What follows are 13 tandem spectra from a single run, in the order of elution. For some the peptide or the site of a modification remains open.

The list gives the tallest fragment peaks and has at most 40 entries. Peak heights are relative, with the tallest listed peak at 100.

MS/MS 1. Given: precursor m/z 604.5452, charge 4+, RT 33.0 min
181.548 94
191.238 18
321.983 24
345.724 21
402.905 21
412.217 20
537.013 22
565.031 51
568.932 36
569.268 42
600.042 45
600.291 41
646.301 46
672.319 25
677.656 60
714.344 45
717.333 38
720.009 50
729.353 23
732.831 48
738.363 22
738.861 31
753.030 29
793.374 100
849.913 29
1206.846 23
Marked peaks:
793.374  b14²⁺
720.009  y18³⁺
646.301  y5
600.042  parent-H2O⁴⁺
714.344  y12-H2O²⁺
600.291  parent-NH3⁴⁺
717.333  y6
849.913  b15²⁺
753.030  y19³⁺
729.353  b13²⁺
Candidate: GTVQTEEKPREDSQLASM(ox)QHK
Match confidence: 0.90

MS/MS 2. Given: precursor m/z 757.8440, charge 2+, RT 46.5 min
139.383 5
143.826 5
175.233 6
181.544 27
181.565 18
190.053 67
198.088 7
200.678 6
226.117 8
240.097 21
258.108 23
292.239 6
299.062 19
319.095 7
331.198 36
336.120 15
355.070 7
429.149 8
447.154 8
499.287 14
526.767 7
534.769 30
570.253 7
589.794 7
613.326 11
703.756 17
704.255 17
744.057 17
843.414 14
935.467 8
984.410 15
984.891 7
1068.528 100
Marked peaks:
1068.528  y10
190.053  b1
331.198  y3
534.769  y10²⁺
258.108  internal EQ
240.097  internal EQ-H2O
843.414  y8
499.287  y5
613.326  y6
447.154  b3
226.117  internal QP
570.253  internal PQTEN
589.794  y11-H2O²⁺
319.095  b2
Candidate: (ac)-M(ox)EQPQTENPAPSK
Match confidence: 0.99

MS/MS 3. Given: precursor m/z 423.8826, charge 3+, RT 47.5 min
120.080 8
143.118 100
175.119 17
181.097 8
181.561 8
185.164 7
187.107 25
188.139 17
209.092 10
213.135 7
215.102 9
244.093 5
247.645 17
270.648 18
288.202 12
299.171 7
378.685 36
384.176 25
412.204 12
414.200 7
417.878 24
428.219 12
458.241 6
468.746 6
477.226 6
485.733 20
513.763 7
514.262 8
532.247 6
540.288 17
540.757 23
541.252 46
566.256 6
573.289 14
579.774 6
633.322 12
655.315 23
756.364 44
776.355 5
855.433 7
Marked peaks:
417.878  parent-H2O³⁺
175.119  y1
573.289  y4
209.092  b2-NH3
120.080  F immonium
514.262  y9-H2O²⁺+i
513.763  y9-H2O²⁺
566.256  b6-H2O
458.241  y8²⁺
Candidate: QPEGTALNHFR
Match confidence: 0.90

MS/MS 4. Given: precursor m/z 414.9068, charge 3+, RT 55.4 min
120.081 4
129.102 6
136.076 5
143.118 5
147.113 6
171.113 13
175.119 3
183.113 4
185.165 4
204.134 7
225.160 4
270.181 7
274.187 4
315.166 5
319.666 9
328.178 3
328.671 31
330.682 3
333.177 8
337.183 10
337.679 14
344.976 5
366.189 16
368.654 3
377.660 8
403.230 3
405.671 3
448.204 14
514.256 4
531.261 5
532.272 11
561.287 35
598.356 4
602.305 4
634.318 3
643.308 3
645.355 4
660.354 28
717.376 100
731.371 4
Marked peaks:
532.272  y4
274.187  y2
645.355  y5
598.356  b5
175.119  y1
403.230  y3
Candidate: VKQELLEEVR
Match confidence: 0.90

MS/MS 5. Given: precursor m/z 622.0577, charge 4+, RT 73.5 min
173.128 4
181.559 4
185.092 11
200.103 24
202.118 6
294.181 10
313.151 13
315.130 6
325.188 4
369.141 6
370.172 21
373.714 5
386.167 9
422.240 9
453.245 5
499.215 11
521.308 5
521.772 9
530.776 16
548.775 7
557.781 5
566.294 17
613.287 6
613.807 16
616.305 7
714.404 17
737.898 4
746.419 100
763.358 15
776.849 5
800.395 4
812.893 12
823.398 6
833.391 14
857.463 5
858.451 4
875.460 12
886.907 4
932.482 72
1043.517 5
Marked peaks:
714.404  y6
763.358  b12²⁺
812.893  b13²⁺
Candidate: VWAHYEERPVEEVM(ox)PVLEEK
Match confidence: 0.60

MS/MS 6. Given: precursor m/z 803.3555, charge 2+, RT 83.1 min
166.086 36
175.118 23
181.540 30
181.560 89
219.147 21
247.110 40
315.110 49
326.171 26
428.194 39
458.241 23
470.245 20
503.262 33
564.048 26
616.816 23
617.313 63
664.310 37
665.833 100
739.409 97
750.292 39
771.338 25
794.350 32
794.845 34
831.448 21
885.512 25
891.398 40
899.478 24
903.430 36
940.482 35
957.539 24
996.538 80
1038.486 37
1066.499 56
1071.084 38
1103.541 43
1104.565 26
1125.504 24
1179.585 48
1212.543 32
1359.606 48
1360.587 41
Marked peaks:
1359.606  y11
247.110  b2
891.398  y7
1038.486  y8
794.845  parent-NH3²⁺
1212.543  y10
794.350  parent-H2O²⁺
1125.504  y9
175.118  y1
Candidate: VM(ox)FSSFGQIEEC(cam)R
Match confidence: 0.99

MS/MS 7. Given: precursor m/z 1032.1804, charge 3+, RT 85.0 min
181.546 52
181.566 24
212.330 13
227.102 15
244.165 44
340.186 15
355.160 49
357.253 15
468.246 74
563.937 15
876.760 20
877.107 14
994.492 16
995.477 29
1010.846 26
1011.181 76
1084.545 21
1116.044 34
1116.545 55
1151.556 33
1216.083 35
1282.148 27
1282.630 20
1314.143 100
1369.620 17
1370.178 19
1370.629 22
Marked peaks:
1314.143  y24²⁺
1011.181  parent-CH4SO³⁺+i
468.246  b4
1116.545  y20²⁺+i
355.160  internal PEQ
244.165  y2
1216.083  y22²⁺
1116.044  y20²⁺
1151.556  y21²⁺
1282.148  y24-CH4SO²⁺
1010.846  parent-CH4SO³⁺
357.253  y3
227.102  internal PE
340.186  b3
Candidate: LPEQPVEAPSEIADSSM(ox)TRPQESLELPK
Match confidence: 0.90

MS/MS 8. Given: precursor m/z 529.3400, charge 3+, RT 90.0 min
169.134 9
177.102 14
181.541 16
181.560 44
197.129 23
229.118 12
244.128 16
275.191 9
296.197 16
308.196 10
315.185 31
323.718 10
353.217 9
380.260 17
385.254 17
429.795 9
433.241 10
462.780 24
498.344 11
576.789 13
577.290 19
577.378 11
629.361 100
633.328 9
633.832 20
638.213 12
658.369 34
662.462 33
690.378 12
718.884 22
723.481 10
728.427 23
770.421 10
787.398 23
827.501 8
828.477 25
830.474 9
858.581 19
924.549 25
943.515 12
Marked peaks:
629.361  y6
662.462  b6
315.185  y6²⁺
924.549  y9
462.780  y9²⁺
728.427  y7
197.129  internal PV
858.581  b8
380.260  b7²⁺
296.197  internal PVV
308.196  internal LPP
433.241  y4
275.191  b5²⁺
169.134  b3-H2O²⁺
429.795  b8²⁺
827.501  y8
Candidate: LKLPPIPVVPVSAQK
Match confidence: 0.90

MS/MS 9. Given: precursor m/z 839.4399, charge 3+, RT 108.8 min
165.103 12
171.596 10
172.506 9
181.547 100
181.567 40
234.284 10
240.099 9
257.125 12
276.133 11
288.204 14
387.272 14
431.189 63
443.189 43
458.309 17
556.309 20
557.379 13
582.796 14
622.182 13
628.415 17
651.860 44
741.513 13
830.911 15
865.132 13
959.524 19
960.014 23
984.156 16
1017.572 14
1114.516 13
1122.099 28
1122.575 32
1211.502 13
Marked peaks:
651.860  y12²⁺
556.309  b5
628.415  y6
458.309  y4
1017.572  y9
288.204  y2
387.272  y3
557.379  y5
Candidate: SIQQVLQSQDSPSTM(ox)ELAVAVLR
Match confidence: 0.90

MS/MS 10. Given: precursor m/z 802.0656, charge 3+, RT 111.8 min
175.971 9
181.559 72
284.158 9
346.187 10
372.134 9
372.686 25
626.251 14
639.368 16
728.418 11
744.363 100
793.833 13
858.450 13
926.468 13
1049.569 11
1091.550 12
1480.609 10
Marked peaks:
744.363  y8
372.686  y8²⁺
639.368  b6-H2O
1091.550  y11
728.418  b7
346.187  y4
372.134  internal PNC(cam)
Candidate: ETVTLLAPNC(cam)DVSFIPSVDGGGR
Match confidence: 0.60

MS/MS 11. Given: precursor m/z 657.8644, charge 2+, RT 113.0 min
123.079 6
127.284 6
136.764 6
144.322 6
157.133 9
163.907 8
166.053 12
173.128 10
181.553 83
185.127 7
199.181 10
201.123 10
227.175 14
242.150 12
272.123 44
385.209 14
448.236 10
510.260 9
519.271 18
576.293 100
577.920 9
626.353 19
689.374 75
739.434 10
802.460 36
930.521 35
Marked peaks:
576.293  y5
689.374  y6
272.123  b3
802.460  y7
930.521  y8
626.353  b6
519.271  y4
385.209  b4
227.175  internal LL
242.150  internal IQ
739.434  b7
199.181  internal LL-CO
448.236  y3
157.133  internal AL-CO
185.127  internal AL
Candidate: GDVIQLLGALC(cam)R
Match confidence: 0.99

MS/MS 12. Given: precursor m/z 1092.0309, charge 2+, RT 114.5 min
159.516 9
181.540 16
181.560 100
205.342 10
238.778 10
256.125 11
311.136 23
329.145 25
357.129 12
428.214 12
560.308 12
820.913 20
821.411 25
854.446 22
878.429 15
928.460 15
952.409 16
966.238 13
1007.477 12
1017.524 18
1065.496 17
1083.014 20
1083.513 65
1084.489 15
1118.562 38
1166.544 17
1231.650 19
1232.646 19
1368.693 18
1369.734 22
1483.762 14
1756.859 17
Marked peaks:
1083.513  parent-NH3²⁺
1118.562  y9
329.145  b4
821.411  y14²⁺+i
311.136  b4-H2O
854.446  y7
1083.014  parent-H2O²⁺
820.913  y14²⁺
1232.646  y10+i
1231.650  y10
1368.693  y11
1017.524  y8
1166.544  b12
1065.496  b11
952.409  b10
878.429  y15²⁺
560.308  y5
428.214  b5
Candidate: (ac)-AGSAVDSANHLTYFFGNITR
Match confidence: 0.90

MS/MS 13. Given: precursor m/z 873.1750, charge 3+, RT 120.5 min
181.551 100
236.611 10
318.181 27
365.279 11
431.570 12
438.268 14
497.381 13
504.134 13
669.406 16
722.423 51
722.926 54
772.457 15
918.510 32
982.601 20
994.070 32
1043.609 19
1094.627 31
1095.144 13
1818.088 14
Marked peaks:
722.926  y13²⁺+i
722.423  y13²⁺
918.510  b17²⁺
994.070  y18²⁺
318.181  b3
982.601  y9
1043.609  y19²⁺
669.406  y6
Candidate: GFILTVTELTVPQHVSLLPGQVIR
Match confidence: 0.90

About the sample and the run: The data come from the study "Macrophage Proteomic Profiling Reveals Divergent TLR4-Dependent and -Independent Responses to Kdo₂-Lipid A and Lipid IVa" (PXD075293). organism=Mus musculus. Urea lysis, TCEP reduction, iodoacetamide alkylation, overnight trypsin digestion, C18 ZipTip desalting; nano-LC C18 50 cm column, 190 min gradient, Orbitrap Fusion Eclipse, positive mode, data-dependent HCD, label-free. Experimental condition: strain: immortalized bone-marrow-derived macrophages (iBMDM); material: cells; genotype: wild type; treatment: Pam3CSK4 priming then transfected Kdo2-lipid A (double stimulation); time: 6 h priming then 24 h transfection. Peptides were generated by digestion with trypsin. Fragmentation = HCD.